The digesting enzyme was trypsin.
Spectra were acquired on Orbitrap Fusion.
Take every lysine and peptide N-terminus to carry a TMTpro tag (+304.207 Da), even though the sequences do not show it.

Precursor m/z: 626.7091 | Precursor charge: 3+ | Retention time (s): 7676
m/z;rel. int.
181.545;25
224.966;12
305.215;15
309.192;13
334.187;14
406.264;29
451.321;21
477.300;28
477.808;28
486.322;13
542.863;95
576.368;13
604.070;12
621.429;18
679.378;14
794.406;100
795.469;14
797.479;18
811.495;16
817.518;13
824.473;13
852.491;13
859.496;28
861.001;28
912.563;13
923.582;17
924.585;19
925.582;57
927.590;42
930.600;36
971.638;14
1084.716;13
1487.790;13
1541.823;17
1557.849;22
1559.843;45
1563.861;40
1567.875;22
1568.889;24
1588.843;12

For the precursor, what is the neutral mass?
With 1.00728 as the proton mass, (m/z − 1.00728) × 3 = 1877.105 Da.

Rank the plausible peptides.
TAVCDIPPRGLK
Probability correct: 99%
Also possible: nothing close

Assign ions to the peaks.
y1 451.321, y3 621.429, y6 971.638, y6^2 486.322, y7 1084.716, y7^2 542.863, b1 406.264, b2 477.300, b3 576.368, b4 679.378, b5 794.406, y6-17^2 477.808, intact tag 305.215

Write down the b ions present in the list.
b1, b2, b3, b4 and b5.